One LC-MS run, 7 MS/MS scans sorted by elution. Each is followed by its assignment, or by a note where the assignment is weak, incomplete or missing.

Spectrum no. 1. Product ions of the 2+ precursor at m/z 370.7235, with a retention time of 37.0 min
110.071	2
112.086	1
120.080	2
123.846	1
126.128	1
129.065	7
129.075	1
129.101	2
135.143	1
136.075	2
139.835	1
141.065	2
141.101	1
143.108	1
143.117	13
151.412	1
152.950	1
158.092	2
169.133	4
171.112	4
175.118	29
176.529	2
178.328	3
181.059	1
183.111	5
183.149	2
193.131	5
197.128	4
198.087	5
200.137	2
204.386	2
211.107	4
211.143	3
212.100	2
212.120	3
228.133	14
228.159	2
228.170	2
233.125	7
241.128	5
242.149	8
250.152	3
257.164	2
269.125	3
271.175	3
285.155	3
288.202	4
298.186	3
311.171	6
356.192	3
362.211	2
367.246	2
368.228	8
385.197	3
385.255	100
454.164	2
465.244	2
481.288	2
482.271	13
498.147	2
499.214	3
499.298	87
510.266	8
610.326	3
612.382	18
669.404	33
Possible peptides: {"AGLNPLR": 0.99}
PTMs: none; Share of listed intensity explained: 78%; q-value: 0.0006; Measured neutral mass: 739.432 Da
Matched peaks:
y1: 175.118
y2: 288.202
y3: 385.255
y4: 499.298
y4^2: 250.152
y5: 612.382
y6: 669.404
b2: 129.065
b3: 242.149
b4: 356.192
y1-NH3: 158.092
y2-NH3: 271.175
y3-H2O: 367.246
y3-NH3: 368.228
y4-H2O: 481.288
y4-NH3: 482.271
precursor-NH3^2: 362.211
int GL-CO: 143.117
int GL: 171.112
int PL-CO: 183.149
int LN-CO: 200.137
int PL: 211.143
int NP: 212.100
int LN: 228.133
int GLN: 285.155
Imm-R-NH3: 112.086

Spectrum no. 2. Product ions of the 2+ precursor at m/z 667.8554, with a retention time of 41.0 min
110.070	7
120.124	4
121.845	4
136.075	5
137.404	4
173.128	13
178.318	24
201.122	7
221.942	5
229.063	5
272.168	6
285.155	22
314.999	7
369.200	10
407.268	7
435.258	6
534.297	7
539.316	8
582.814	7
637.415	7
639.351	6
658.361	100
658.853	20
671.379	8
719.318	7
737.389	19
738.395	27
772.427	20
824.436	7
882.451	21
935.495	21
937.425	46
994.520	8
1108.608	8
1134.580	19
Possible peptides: {"TVAQYTASQIPR": 0.90}
PTMs: none; Share of listed intensity explained: 24%; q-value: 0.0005; Measured neutral mass: 1333.696 Da
Matched peaks:
y2: 272.168
y6: 671.379
y7: 772.427
y8: 935.495
y10: 1134.580
b2: 201.122
a2: 173.128
precursor-H2O^2: 658.853
Imm-Y: 136.075

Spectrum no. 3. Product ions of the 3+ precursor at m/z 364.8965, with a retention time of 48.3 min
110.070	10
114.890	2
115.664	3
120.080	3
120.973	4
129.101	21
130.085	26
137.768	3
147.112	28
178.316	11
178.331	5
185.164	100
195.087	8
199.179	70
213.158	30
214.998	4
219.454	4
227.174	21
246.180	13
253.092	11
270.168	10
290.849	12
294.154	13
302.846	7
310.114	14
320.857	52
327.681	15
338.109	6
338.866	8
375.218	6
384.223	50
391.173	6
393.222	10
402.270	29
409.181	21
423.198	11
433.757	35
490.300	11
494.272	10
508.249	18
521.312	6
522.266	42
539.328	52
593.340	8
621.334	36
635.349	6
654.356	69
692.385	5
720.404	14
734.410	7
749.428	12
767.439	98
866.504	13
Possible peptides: {"ILVLDHGVVK": 0.99}
PTMs: none; Share of listed intensity explained: 74%; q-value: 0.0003; Measured neutral mass: 1091.668 Da
Matched peaks:
y1: 147.112
y2: 246.180
y4: 402.270
y5: 539.328
y5^2: 270.168
y6: 654.356
y6^2: 327.681
y7: 767.439
y7^2: 384.223
y8: 866.504
y8^2: 433.757
y9^2: 490.300
b2: 227.174
y1-H2O: 129.101
y1-NH3: 130.085
y7-H2O: 749.428
y7-H2O^2: 375.218
a2: 199.179
int LV-CO: 185.164
int HG: 195.087
int LV: 213.158
int DH: 253.092
int HGV: 294.154
int DHG: 310.114
int HGVV: 393.222
int DHGV: 409.181
int LDHG: 423.198
Imm-H: 110.070

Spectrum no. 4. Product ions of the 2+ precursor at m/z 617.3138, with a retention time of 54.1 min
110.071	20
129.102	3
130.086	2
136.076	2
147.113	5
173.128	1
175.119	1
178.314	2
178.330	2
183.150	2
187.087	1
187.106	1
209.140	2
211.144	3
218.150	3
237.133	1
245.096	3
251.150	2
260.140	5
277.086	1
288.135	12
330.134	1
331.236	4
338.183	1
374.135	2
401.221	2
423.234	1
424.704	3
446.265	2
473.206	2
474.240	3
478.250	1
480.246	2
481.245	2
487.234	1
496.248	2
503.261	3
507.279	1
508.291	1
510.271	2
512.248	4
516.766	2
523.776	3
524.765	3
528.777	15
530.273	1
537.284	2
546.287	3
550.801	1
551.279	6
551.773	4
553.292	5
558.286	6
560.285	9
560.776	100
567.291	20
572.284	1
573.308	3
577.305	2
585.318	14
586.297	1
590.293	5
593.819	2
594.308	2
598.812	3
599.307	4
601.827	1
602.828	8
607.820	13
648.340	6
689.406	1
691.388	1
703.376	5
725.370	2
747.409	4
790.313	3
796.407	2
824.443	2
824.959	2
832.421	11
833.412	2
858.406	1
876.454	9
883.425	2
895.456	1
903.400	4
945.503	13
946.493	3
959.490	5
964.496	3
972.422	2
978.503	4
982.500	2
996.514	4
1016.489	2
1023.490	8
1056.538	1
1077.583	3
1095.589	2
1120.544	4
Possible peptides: {"IPM[+15.9949]EVAMDLAK": 0.99}
PTMs: oxidation on M3; Share of listed intensity explained: 47%; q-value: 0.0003; Measured neutral mass: 1232.613 Da
Matched peaks:
y1: 147.113
y2: 218.150
y3: 331.236
y4: 446.265
y5: 577.305
y6: 648.340
y7: 747.409
y8: 876.454
y9: 1023.490
y9^2: 512.248
y10: 1120.544
y10^2: 560.776
b2: 211.144
b5: 586.297
b8: 903.400
b9: 1016.489
y1-H2O: 129.102
y1-NH3: 130.086
y5-NH3: 560.285
y9-CH4SO: 959.490
y9-CH4SO^2: 480.246
y10-CH4SO: 1056.538
y10-CH4SO^2: 528.777
y10-H2O^2: 551.773
a2: 183.150
precursor-CH4SO^2: 585.318
int PM[+15.9949]EV: 473.206

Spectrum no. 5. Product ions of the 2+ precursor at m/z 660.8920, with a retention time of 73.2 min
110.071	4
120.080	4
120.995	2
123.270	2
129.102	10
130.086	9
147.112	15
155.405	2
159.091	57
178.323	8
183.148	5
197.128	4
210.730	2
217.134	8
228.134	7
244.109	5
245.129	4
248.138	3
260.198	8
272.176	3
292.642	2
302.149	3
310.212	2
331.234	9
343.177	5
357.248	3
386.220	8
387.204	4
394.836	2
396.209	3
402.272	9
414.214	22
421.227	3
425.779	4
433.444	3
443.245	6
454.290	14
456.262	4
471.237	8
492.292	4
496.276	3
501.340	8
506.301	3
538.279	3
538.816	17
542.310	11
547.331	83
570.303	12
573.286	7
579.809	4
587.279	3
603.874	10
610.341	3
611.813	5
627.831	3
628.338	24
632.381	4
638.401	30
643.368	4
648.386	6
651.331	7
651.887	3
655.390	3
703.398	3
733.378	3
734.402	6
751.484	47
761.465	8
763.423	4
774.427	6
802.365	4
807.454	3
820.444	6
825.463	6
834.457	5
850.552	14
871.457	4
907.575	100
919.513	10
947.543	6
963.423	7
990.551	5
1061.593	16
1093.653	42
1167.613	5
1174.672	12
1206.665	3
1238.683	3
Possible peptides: {"GGIWGVIHVAALK": 0.99}
PTMs: none; Share of listed intensity explained: 73%; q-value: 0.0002; Measured neutral mass: 1319.769 Da
Matched peaks:
y1: 147.112
y2: 260.198
y3: 331.234
y4: 402.272
y5: 501.340
y6: 638.401
y7: 751.484
y8: 850.552
y8^2: 425.779
y9: 907.575
y9^2: 454.290
y10: 1093.653
y10^2: 547.331
y11^2: 603.874
y12^2: 632.381
b3: 228.134
b4: 414.214
b5: 471.237
b6: 570.303
b8: 820.444
b9: 919.513
b10: 990.551
b11: 1061.593
b12: 1174.672
y1-H2O: 129.102
y1-NH3: 130.086
y10-NH3^2: 538.816
b4-H2O: 396.209
a4: 386.220
a6: 542.310
precursor-H2O^2: 651.887
int WG: 244.109
int WGV: 343.177
int IWGV: 456.262
Imm-H: 110.071
Imm-W: 159.091

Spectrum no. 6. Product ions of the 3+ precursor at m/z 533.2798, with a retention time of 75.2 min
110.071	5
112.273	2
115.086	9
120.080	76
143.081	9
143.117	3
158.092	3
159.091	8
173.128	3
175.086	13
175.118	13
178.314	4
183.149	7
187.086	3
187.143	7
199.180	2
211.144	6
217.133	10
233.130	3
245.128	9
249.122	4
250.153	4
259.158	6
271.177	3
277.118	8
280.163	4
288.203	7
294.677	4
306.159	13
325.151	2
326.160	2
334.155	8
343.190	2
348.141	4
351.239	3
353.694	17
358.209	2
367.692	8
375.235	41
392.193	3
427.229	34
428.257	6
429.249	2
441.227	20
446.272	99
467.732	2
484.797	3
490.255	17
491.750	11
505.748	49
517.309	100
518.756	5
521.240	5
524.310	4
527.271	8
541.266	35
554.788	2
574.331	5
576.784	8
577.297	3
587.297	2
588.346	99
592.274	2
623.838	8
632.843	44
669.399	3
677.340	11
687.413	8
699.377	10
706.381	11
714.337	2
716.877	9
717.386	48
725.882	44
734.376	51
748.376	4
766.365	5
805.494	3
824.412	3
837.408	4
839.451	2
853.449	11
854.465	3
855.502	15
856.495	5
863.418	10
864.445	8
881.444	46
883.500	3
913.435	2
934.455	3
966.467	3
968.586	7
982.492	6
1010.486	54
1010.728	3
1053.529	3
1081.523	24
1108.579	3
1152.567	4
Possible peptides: {"FWRPFFEAAASIR": 0.99}
PTMs: none; Share of listed intensity explained: 80%; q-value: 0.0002; Measured neutral mass: 1596.818 Da
Matched peaks:
y1: 175.118
y2: 288.203
y3: 375.235
y4: 446.272
y5: 517.309
y5^2: 259.158
y6: 588.346
y6^2: 294.677
y7: 717.386
y10: 1108.579
y10^2: 554.788
y11^2: 632.843
y12^2: 725.882
b2: 334.155
b3: 490.255
b5: 734.376
b5^2: 367.692
b6: 881.444
b6^2: 441.227
b7: 1010.486
b7^2: 505.748
b8: 1081.523
b8^2: 541.266
b9: 1152.567
b9^2: 576.784
y1-NH3: 158.092
y2-NH3: 271.177
y3-NH3: 358.209
y4-H2O: 428.257
y4-NH3: 429.249
y5-H2O^2: 250.153
y7-H2O: 699.377
y11-H2O^2: 623.838
y12-H2O^2: 716.877
a2: 306.159
a5: 706.381
a6: 853.449
a7: 982.492
a8: 1053.529
precursor-H2O^3: 527.271
int AA-CO: 115.086
int AA: 143.081
int PF-CO: 217.133
int PF: 245.128
int FE-CO: 249.122
int FE: 277.118
int WR: 343.190
int PFFE: 521.240
int PFFEA: 592.274
Imm-F: 120.080
Imm-W: 159.091

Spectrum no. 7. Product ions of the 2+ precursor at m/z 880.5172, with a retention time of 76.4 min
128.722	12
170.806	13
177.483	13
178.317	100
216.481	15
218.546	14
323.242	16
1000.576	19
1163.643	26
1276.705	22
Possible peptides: {"VASLLLYAITRPSEVK": 0.60}
Measured neutral mass: 1759.020 Da
Matched peaks:
y9: 1000.576
y10: 1163.643
y11: 1276.705

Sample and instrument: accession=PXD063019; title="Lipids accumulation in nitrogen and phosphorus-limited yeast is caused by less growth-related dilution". The study's record names Yarrowia lipolytica and Rhodotorula toruloides. Conditions of this sample: strain: IFO0880; material: cells; method: label-free data-dependent acquisition, Orbitrap Fusion Lumos. Enzyme: trypsin. Tandem mass spectra were obtained by HCD.